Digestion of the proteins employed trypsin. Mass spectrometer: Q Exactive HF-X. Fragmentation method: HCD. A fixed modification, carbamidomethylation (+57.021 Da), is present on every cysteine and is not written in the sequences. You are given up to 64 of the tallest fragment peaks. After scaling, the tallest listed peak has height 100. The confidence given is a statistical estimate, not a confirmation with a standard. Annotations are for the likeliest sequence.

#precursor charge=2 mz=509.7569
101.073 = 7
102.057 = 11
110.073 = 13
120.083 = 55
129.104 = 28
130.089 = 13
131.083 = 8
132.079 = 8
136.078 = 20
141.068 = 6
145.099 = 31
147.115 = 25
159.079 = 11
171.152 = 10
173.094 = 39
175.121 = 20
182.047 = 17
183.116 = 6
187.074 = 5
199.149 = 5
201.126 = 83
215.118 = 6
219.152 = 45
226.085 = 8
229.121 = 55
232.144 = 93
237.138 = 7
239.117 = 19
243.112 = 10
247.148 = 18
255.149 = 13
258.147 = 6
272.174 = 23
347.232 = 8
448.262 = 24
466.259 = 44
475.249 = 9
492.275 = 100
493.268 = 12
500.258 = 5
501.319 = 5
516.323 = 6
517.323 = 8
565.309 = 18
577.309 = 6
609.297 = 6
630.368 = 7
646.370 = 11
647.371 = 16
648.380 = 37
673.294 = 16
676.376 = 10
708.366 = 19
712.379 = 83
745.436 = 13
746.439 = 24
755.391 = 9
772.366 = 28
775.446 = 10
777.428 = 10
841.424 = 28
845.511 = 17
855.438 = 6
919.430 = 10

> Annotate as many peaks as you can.
  102.057 imm. E
  120.083 imm. F
  129.104 y1-H2O
  130.089 y1-NH3
  136.078 imm. Y
  147.115 y1
  219.152 a2
  247.148 b2
  258.147 y2-H2O
  609.297 y5-CH4SO
  673.294 y5
  708.366 y6-CH4SO
  772.366 y6
  855.438 y7-CH4SO
  919.430 y7

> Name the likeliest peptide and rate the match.
1. VFVSM[Oxidation]YEK (confidence 0.99)